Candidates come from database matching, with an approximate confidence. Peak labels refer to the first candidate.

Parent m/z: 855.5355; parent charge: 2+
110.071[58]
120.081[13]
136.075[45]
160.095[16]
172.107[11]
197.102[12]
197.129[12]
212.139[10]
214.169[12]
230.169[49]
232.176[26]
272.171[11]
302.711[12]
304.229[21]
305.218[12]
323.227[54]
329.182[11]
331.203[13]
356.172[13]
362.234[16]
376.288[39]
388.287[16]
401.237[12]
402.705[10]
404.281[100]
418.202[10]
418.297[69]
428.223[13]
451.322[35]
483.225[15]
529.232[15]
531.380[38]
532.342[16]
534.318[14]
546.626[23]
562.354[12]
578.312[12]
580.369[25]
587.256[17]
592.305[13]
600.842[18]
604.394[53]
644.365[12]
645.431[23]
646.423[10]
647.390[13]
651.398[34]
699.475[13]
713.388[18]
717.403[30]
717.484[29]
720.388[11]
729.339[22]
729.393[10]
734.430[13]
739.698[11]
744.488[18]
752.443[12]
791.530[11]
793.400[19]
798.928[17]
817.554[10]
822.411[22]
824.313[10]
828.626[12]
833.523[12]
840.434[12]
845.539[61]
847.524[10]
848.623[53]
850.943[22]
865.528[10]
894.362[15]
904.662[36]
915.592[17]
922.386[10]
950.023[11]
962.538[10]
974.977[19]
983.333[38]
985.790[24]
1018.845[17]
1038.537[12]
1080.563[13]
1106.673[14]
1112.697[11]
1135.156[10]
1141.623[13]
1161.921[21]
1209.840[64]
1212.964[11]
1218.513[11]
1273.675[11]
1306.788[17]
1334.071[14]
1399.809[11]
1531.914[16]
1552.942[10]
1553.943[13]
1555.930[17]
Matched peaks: 451.322 -> y1, 580.369 -> y2, 651.398 -> y3, 752.443 -> y4, 865.528 -> y5, 1106.673 -> y7, 1306.788 -> y9, 404.281 -> b1, 604.394 -> b3, 717.484 -> b4, 845.539 -> b5, 562.354 -> y2-H2O, 734.430 -> y4-H2O, 847.524 -> y5-H2O, 699.475 -> b4-H2O, 1112.697 -> b8-H2O, 376.288 -> a1, 329.182 -> int(SLQ)
Suggested sequence: (+304.21)-VISLQLTAEK(+304.21) [very strong, 99%]
Monoisotopic mass: 1709.0584 Da
Precursor error: -1.2 ppm
Matched intensity: 25%
Cleavages seen: 8 of 9
Protein match: Peroxiredoxin-6 (PRDX6, P30041)
Protein positions: 164-173
Observed mass: 1709.056 Da

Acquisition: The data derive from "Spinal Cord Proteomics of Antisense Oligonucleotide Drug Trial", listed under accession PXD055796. Derived from Homo sapiens. Conditions of this sample: run type: fraction series; material: spinal cord tissue; extract: high-pH reversed-phase peptide fraction; fraction: 24. Digested with trypsin. Spectra were acquired by HCD fragmentation; the instrument was Orbitrap Astral.